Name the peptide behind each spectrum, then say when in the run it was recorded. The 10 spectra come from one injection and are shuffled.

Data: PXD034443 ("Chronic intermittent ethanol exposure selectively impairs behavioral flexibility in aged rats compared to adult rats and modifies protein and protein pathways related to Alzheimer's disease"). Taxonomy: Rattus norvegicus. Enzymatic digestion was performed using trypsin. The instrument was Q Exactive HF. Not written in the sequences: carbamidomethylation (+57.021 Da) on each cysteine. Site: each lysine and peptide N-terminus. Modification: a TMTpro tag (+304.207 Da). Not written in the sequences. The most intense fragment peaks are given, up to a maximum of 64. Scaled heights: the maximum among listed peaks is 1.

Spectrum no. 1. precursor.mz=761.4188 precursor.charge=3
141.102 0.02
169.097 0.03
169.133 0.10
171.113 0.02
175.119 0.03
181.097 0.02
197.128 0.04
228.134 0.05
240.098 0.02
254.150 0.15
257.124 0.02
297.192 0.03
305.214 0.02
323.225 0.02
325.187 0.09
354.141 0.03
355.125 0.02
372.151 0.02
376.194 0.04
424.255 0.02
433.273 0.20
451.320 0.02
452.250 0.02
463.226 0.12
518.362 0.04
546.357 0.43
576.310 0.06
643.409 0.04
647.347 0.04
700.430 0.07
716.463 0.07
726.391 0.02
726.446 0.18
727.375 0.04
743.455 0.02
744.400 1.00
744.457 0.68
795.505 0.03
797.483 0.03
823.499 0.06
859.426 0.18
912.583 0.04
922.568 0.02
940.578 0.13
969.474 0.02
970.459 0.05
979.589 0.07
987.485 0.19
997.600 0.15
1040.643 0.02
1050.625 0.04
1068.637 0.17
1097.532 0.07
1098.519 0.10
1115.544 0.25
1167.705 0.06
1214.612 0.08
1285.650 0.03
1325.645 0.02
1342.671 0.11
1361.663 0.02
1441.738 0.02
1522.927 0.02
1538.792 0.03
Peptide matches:
1) QLPTPVGAVQQDPALSSNR [99%]
Peak assignments: 744.400 y7; 744.457 b4; 546.357 b2; 1115.544 y10; 433.273 b1; 987.485 y9; 859.426 y8; 726.446 b4-H2O; 1068.637 b8; 254.150 int. PVG; 997.600 b7; 940.578 b6; 463.226 y4; 1342.671 y13; 1098.519 y10-NH3; 169.133 int. PV-CO; 325.187 int. PVGA; 1214.612 y11; 979.589 b7-H2O; 1097.532 y10-H2O; 716.463 a4; 823.499 b5-H2O; 1167.705 b9; 576.310 y5; 228.134 int. VQ; 970.459 y9-NH3; 643.409 b3; 727.375 y7-NH3; 197.128 int. PV; 518.362 a2; 912.583 a6; 647.347 y6; 1050.625 b8-H2O; 376.194 y3; 175.119 y1; 1538.792 y15; 1285.650 y12; 169.097 int. PA; 922.568 b6-H2O; 726.391 y7-H2O; 1040.643 a8; 424.255 int. PVGAV; 1325.645 y13-NH3; 171.113 int. AV; 372.151 int. QQD; 452.250 int. PTPVG; 1441.738 y14; 969.474 y9-H2O; 305.214 tag ion; 141.102 int. PA-CO; 257.124 int. QQ
Retention time: 65.9 min

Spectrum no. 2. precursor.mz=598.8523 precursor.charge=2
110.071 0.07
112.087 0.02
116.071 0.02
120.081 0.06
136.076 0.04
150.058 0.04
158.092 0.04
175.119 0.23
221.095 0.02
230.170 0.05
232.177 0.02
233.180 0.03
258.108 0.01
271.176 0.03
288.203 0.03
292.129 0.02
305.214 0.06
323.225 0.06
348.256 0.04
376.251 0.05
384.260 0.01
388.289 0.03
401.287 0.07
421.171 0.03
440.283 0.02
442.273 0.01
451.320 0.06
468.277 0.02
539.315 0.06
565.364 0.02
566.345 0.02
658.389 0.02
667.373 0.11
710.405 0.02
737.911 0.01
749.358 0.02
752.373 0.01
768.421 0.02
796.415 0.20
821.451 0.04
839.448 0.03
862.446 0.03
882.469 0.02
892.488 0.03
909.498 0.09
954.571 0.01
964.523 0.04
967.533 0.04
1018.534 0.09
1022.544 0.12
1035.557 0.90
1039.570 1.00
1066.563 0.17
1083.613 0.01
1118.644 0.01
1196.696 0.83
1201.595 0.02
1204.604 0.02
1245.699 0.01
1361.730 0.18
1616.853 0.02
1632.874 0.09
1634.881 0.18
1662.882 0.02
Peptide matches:
1) AYQELLR [99%]
Peak assignments: 1196.696 parent; 175.119 y1; 796.415 b4; 667.373 b3; 909.498 b5; 401.287 y3; 305.214 tag ion; 539.315 b2; 376.251 b1; 821.451 y6; 136.076 immonium Y; 348.256 a1; 158.092 y1-NH3; 271.176 y2-NH3; 288.203 y2; 768.421 a4; 112.087 immonium R-NH3; 658.389 y5; 384.260 y3-NH3
Retention time: 55.9 min

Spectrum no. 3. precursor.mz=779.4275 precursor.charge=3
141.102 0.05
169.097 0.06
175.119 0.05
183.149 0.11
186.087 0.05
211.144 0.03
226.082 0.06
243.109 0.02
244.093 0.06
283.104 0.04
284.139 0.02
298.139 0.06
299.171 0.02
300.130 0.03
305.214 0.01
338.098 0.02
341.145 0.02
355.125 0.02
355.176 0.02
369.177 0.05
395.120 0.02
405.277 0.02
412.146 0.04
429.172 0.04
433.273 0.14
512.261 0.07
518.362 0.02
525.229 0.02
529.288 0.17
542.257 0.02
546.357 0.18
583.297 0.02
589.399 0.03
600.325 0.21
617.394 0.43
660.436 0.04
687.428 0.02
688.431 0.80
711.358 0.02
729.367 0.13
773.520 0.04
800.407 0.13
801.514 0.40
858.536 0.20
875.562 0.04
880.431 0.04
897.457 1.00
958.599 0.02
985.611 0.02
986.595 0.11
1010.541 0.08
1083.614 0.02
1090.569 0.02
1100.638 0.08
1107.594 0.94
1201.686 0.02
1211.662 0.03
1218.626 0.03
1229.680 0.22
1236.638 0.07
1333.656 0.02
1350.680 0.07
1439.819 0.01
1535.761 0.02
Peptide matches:
1) QLAALGQNEPLPAEAPWAR [99%]
Peak assignments: 897.457 y8; 1107.594 y10; 688.431 b4; 617.394 b3; 801.514 b5; 1229.680 b9; 600.325 y5; 858.536 b6; 546.357 b2; 529.288 y4; 433.273 b1; 729.367 y6; 800.407 y7; 986.595 b7; 183.149 int. PL-CO; 1010.541 y9; 1100.638 b8; 1350.680 y12; 1236.638 y11; 512.261 y4-NH3; 226.082 int. NE-H2O; 244.093 int. NE; 298.139 int. PAE; 169.097 int. PA; 141.102 int. PA-CO; 175.119 y1; 186.087 int. GQ; 369.177 int. PAEA; 880.431 y8-NH3; 660.436 a4; 429.172 int. GQNE; 773.520 a5; 211.144 int. PL; 1218.626 y11-H2O; 300.130 int. GQN; 589.399 a3; 1211.662 b9-H2O; 284.139 int. PW; 1535.761 y14; 1090.569 y10-NH3; 958.599 a7; 299.171 int. LGQ; 355.176 int. APW; 1083.614 b8-NH3; 243.109 int. QN; 341.145 int. NEP; 583.297 y5-NH3; 1201.686 a9; 518.362 a2; 405.277 a1; 1333.656 y12-NH3; 711.358 y6-H2O; 305.214 tag ion; 1439.819 b11
Retention time: 82.8 min

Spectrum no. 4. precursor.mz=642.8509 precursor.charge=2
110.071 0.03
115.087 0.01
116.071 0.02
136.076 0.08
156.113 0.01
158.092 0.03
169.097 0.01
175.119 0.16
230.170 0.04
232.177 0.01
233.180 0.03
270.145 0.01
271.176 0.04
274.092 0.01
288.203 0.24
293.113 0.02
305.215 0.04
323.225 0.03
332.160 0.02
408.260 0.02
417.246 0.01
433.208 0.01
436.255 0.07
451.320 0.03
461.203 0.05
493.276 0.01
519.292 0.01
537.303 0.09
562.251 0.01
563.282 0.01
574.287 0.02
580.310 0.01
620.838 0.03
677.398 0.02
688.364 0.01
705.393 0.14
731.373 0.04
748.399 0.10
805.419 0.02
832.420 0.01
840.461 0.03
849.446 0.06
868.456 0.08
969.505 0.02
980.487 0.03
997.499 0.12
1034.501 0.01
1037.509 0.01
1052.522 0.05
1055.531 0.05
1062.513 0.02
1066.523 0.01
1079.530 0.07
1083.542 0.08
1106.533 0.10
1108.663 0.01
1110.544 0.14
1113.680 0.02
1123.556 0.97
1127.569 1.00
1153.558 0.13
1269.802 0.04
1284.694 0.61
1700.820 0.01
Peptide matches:
1) MTPAYEIR [99%]
Peak assignments: 1284.694 parent; 288.203 y2; 175.119 y1; 705.393 b4; 997.499 b6; 748.399 y6; 537.303 b2; 136.076 immonium Y; 868.456 b5; 436.255 b1; 849.446 y7; 461.203 int. PAYE; 271.176 y2-NH3; 305.215 tag ion; 731.373 y6-NH3; 158.092 y1-NH3; 840.461 a5; 408.260 a1; 677.398 a4; 332.160 int. PAY; 969.505 a6; 574.287 int. PAYEI; 433.208 int. TPAY; 519.292 b2-H2O; 563.282 y4-NH3; 832.420 y7-NH3; 580.310 y4; 417.246 y3; 270.145 int. TPA
Retention time: 49.4 min

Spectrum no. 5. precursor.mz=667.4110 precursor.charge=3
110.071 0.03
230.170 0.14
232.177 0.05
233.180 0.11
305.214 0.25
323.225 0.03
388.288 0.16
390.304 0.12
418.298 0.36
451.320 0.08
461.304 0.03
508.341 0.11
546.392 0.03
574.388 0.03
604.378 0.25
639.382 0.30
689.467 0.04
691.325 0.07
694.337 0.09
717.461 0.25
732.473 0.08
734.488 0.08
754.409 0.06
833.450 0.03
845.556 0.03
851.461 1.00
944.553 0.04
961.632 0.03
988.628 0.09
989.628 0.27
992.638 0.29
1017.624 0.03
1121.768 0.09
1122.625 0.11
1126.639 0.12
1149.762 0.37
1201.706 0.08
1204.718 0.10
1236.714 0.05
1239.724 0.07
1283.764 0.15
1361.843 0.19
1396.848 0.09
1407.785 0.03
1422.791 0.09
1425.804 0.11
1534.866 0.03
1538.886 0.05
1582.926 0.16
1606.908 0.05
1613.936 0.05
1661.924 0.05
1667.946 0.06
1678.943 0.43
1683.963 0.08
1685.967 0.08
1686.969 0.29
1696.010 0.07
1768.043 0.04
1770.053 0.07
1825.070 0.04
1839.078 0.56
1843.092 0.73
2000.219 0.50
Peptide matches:
1) LWLKPDMGK [99%]
Peak assignments: 851.461 y5; 2000.219 parent; 1149.762 b4; 418.298 b1; 639.382 y3; 604.378 b2; 305.214 tag ion; 717.461 b3; 1361.843 b6; 1582.926 y8; 1283.764 y6; 390.304 a1; 508.341 y2; 1121.768 a4; 1396.848 y7; 451.320 y1; 732.473 int. WLK; 754.409 y4; 689.467 a3; 833.450 y5-H2O
Retention time: 70.9 min

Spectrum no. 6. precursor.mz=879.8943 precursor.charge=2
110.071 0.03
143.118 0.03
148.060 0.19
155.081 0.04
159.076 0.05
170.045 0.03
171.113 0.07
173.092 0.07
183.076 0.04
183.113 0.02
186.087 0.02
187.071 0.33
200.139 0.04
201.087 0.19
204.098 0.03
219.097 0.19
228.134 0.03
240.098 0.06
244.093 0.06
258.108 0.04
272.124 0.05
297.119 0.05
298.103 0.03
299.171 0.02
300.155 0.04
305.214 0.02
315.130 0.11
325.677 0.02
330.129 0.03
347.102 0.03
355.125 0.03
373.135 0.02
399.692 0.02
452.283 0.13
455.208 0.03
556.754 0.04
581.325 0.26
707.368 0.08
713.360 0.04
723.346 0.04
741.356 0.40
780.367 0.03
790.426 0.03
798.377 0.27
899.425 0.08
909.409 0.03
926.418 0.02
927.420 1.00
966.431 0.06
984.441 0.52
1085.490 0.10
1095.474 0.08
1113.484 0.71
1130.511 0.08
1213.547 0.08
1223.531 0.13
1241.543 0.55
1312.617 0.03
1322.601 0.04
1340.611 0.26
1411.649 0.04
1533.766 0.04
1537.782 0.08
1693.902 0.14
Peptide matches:
1) FECGEGEQVAEAE [99%]
Peak assignments: 927.420 b5; 1113.484 b7; 1241.543 b8; 984.441 b6; 741.356 b3; 187.071 int. GE; 798.377 b4; 1340.611 b9; 581.325 b2; 219.097 y2; 148.060 y1; 201.087 y2-H2O; 452.283 b1; 1223.531 b8-H2O; 315.130 int. GEQ; 1085.490 a7; 1095.474 b7-H2O; 899.425 a5; 1213.547 a8; 171.113 int. VA; 240.098 int. EQ-H2O; 966.431 b6-H2O; 244.093 int. GEG; 159.076 int. GE-CO; 297.119 int. GEQ-H2O; 272.124 int. AEA; 300.155 int. VAE; 258.108 int. EQ; 1322.601 b9-H2O; 1411.649 b10; 200.139 int. QV-CO; 713.360 a3; 723.346 b3-H2O; 228.134 int. QV; 909.409 b5-H2O; 1312.617 a9; 347.102 int. ECG; 143.118 int. VA-CO; 780.367 b4-H2O; 330.129 y3-H2O; 373.135 int. GEGE; 305.214 tag ion; 299.171 int. QVA
Retention time: 58.1 min

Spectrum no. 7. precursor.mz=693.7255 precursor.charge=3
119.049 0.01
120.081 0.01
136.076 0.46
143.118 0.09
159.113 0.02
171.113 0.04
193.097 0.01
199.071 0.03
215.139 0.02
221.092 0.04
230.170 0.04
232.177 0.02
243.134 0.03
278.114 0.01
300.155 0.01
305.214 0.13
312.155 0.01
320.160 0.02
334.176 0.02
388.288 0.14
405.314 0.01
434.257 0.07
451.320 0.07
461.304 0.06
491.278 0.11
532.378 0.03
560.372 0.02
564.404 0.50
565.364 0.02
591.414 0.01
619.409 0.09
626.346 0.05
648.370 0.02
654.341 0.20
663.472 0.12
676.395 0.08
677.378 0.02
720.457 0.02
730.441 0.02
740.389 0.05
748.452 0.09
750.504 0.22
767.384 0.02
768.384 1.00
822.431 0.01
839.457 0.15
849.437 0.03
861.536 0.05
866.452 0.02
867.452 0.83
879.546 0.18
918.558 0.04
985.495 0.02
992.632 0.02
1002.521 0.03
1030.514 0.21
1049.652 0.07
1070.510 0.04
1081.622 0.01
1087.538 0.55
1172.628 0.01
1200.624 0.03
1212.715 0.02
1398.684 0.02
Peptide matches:
1) EGYNVYGIESVKI [99%]
Peak assignments: 768.384 b4; 867.452 b5; 1087.538 b7; 564.404 y2; 136.076 immonium Y; 750.504 y4; 1030.514 b6; 654.341 b3; 879.546 y5; 839.457 a5; 305.214 tag ion; 663.472 y3; 491.278 b2; 619.409 int. SVK; 748.452 int. ESVK; 143.118 int. GI-CO; 1049.652 y7; 434.257 b1; 740.389 a4; 626.346 a3; 861.536 y5-H2O; 171.113 int. GI; 221.092 int. GY; 1070.510 b7-NH3; 1002.521 a6; 243.134 int. IE; 1200.624 b8; 849.437 b5-H2O; 532.378 int. VK; 1212.715 y8; 1398.684 b10-H2O; 320.160 int. VYG; 992.632 y6; 334.176 int. YGI; 215.139 int. IE-CO; 300.155 int. GIE; 193.097 int. GY-CO; 1172.628 a8; 278.114 int. YN
Retention time: 81.6 min

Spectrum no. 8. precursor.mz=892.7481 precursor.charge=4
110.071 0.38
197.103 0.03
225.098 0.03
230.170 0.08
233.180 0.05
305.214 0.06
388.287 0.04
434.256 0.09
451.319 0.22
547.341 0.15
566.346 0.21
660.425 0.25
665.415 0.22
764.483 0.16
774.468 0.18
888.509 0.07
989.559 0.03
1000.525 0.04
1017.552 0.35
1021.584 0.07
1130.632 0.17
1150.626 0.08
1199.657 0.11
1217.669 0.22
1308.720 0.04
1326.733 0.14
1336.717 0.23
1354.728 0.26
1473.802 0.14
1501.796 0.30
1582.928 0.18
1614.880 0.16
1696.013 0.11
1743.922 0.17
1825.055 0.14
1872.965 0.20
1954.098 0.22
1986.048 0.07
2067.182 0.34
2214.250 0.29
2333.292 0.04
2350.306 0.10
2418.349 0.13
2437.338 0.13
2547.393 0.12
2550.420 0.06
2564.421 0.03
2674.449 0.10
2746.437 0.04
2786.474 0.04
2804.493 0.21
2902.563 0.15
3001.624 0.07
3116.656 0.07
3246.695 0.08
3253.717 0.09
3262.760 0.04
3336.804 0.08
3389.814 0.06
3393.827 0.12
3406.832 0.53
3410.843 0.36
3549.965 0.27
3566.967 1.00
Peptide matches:
1) ELINNELSHFLEEIKEQEVVDK [99%]
Peak assignments: 110.071 immonium H; 1017.552 b6; 2067.182 y12; 1501.796 b10; 2214.250 y13; 1354.728 b9; 660.425 b3; 1336.717 b9-H2O; 665.415 y3; 1217.669 b8; 451.319 y1; 1954.098 y11; 2804.493 b18; 566.346 y2; 1872.965 b13; 1582.928 y8; 774.468 b4; 1743.922 b12; 1130.632 b7; 1614.880 b11; 764.483 y4; 547.341 b2; 1326.733 a9; 1825.055 y10; 1473.802 a10; 2418.349 b15; 2547.393 b16; 1696.013 y9; 1199.657 b8-H2O; 434.256 b1; 1150.626 y7; 1021.584 y6; 1986.048 b14; 888.509 b5; 305.214 tag ion; 1000.525 b6-NH3; 2786.474 b18-H2O; 2333.292 y14-H2O; 197.103 int. SH-CO; 225.098 int. SH; 989.559 a6
Retention time: 96.6 min

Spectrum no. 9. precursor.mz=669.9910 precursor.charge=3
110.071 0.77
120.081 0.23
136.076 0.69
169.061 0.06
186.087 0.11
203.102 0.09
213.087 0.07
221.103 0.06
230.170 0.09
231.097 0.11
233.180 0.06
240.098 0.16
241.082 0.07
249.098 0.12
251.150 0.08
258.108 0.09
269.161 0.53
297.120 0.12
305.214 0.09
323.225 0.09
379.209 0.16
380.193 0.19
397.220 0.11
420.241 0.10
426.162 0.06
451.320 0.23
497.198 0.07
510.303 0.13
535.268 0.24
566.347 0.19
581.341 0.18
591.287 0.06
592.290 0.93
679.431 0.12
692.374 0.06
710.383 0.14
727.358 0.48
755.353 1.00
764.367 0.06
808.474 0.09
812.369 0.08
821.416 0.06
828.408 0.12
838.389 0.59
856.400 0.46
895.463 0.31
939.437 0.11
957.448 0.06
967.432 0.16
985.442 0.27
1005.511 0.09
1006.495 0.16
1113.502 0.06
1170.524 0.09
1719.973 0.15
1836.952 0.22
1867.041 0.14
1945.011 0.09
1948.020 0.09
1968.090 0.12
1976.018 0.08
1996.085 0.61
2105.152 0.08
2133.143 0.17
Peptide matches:
1) DDGYTEQGQEALQHL [99%]
Peak assignments: 755.353 b4; 592.290 b3; 110.071 immonium H; 136.076 immonium Y; 838.389 b5-H2O; 269.161 y2; 727.358 a4; 856.400 b5; 895.463 y8; 985.442 b6; 535.268 b2; 380.193 y3-NH3; 581.341 y5; 967.432 b6-H2O; 1006.495 y9-NH3; 379.209 y3-H2O; 240.098 int. EQ-H2O; 710.383 y6; 510.303 y4; 828.408 a5; 186.087 int. QG; 397.220 y3; 231.097 int. TE; 420.241 b1; 305.214 tag ion; 258.108 int. EQ; 203.102 int. TE-CO; 1005.511 y9-H2O; 1170.524 b8; 251.150 y2-H2O; 213.087 int. TE-H2O; 821.416 y7-NH3; 1113.502 b7; 957.448 a6; 692.374 y6-H2O
Retention time: 63.4 min

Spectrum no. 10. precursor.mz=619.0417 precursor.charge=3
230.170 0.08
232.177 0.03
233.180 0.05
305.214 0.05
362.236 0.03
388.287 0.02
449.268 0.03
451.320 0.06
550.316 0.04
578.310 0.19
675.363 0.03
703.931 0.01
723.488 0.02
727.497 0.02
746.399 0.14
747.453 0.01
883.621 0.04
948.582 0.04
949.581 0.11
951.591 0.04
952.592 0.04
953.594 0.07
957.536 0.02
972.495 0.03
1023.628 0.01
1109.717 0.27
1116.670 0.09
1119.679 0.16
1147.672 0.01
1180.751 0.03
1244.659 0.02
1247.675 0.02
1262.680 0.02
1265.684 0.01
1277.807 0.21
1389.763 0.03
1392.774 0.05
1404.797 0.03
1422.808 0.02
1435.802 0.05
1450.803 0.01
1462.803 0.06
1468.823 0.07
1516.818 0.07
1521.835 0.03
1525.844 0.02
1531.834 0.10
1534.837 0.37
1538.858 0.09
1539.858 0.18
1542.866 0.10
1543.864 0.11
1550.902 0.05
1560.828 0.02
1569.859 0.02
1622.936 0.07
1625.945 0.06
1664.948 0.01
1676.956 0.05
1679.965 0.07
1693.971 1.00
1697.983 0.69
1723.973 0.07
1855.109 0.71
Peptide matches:
1) GSEPAPEKK [99%]
Peak assignments: 1855.109 parent; 1109.717 y4; 1277.807 y6; 578.310 b3; 746.399 b5; 451.320 y1; 305.214 tag ion; 550.316 a3; 883.621 y2; 449.268 b2; 1404.797 b8; 972.495 b7; 675.363 b4; 362.236 b1; 1180.751 y5; 703.931 y7^2+
Retention time: 30.8 min